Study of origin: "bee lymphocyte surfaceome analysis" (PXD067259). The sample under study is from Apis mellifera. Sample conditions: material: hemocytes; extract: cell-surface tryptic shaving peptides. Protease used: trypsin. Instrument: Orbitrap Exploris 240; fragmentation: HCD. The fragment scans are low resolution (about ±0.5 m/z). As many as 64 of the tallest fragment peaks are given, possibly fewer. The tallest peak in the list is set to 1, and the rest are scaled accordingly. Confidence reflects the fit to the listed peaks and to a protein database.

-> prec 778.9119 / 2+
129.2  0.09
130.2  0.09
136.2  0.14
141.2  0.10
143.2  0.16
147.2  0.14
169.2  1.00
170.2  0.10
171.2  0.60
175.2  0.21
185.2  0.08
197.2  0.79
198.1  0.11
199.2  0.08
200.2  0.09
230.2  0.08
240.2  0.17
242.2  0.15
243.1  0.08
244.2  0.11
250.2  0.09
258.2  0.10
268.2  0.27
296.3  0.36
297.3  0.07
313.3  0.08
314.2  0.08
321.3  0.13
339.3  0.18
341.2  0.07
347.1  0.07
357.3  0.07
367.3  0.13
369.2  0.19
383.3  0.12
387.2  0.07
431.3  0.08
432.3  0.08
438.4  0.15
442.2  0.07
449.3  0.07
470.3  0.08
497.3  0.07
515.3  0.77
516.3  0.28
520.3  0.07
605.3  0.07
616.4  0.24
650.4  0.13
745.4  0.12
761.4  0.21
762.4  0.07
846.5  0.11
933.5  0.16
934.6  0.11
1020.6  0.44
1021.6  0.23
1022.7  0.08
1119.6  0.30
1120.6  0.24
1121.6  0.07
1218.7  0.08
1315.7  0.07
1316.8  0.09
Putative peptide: VAAPVVSSTETPAAEK [99%]
Modifications: none; Formula: C67H113N17O25; Calculated monoisotopic mass: 1555.8094 Da; Precursor mass error: -0.1 ppm; Explained intensity: 46%; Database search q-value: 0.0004; Species: Apis mellifera; Observed mass: 1555.809 Da; Specificity: one end was not made by the enzyme; Order taken from the database: V1-A2, P12-A13, A14-E15
Peak assignments:
y1-H2O: 129.2
a2: 143.2
y1: 147.2
b2: 171.2
b3: 242.2
y2-H2O: 258.2
b4-H2O: 321.3
b4: 339.3
y3: 347.1
b5: 438.4
y5-H2O: 497.3
y5: 515.3
y5 13C: 516.3
b6-NH3: 520.3
y6: 616.4
y7: 745.4
y8: 846.5
y9: 933.5
y9 13C: 934.6
y10: 1020.6
y10 13C: 1021.6
y11: 1119.6
y11 13C: 1120.6
y12: 1218.7
y13: 1315.7